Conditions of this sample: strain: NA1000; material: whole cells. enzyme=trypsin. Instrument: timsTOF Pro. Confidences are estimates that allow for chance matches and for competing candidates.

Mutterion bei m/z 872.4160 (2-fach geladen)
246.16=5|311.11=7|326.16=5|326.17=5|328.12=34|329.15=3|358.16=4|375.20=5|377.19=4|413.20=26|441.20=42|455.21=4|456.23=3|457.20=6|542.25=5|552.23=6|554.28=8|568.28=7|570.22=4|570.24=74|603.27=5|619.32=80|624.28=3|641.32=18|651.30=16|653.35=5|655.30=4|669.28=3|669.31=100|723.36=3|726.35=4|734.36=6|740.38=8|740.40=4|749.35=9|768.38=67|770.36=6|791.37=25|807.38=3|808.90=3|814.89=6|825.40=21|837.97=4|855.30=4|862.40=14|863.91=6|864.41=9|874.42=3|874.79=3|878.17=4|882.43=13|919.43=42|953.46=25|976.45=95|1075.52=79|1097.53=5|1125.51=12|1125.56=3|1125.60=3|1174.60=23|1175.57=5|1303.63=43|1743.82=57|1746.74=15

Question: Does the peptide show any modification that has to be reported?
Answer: No, there is none to report.

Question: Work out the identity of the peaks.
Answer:
| m/z | ion |
|---|---|
| 246.16 | y2+ |
| 375.20 | y3+ |
| 619.32 | y5+ |
| 734.36 | y6+ |
| 791.37 | y7+ |
| 862.40 | y8+ |
| 919.43 | y9+ |
| 976.45 | y10+ |
| 1075.52 | y11+ |
| 1174.60 | y12+ |
| 1303.63 | y13+ |
| 814.89 | y16++ |
| 328.12 | b3+ |
| 441.20 | b4+ |
| 570.24 | b5+ |
| 669.31 | b6+ |
| 768.38 | b7+ |
| 825.40 | b8+ |
| 882.43 | b9+ |
| 953.46 | b10+ |
| 1125.51 | b12+ |
| 552.23 | b5-H2O+ |
| 651.30 | b6-H2O+ |
| 807.38 | b8-H2O+ |
| 864.41 | b9-H2O+ |
| 413.20 | a4+ |
| 641.32 | a6+ |
| 863.91 | p-NH3++ |
| 1743.82 | p+ |
| 326.17 | PDI internal |
| 358.16 | DIE internal |
| 455.21 | PDIE internal |
| 554.28 | PDIEV internal |
| 653.35 | PDIEVV internal |

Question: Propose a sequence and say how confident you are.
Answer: DPDIEVVGGAGDPFEAR (confidence 0.99)

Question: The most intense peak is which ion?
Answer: The ion at m/z 669.31 is b6+, corresponding to the first 6 residues (DPDIEV), charge 1+.